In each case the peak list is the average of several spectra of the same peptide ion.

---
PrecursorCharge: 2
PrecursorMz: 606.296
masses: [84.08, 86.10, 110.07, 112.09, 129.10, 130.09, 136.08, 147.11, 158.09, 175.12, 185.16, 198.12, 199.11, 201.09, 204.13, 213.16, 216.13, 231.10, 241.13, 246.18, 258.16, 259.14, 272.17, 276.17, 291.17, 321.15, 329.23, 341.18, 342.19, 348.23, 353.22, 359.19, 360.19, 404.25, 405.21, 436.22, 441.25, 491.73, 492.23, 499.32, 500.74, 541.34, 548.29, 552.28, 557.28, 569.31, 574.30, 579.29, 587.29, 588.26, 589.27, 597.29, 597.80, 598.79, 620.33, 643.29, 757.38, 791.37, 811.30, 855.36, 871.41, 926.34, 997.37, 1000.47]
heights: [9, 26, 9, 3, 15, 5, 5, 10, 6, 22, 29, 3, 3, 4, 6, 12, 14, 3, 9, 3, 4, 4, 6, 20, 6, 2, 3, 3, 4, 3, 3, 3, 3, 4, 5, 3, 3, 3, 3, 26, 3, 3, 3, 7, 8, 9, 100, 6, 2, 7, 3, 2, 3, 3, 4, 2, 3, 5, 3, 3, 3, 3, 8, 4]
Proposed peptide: TRVPDM(+15.99)SAYR
ID confidence: 90%
Formula: C50H82N16O17S
Calculated mass: 1210.5765 Da
Organism: Escherichia coli
Ion assignments:
112.09 → immonium R-NH3
136.08 → immonium Y
158.09 → y(1)-NH3
175.12 → y(1)
241.13 → b(2)-NH3
258.16 → b(2)
321.15 → y(2)-NH3
329.23 → a(3)
552.28 → b(5)-NH3
569.31 → b(5)
574.30 → precursor-CH4SO++
579.29 → y(5)-CH4SO
597.29 → precursor-H2O++
597.80 → precursor-H2O++ isotope
643.29 → y(5)
791.37 → y(7)-CH4SO
855.36 → y(7)

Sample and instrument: Sample organism: Escherichia coli. Precursors were fragmented using HCD.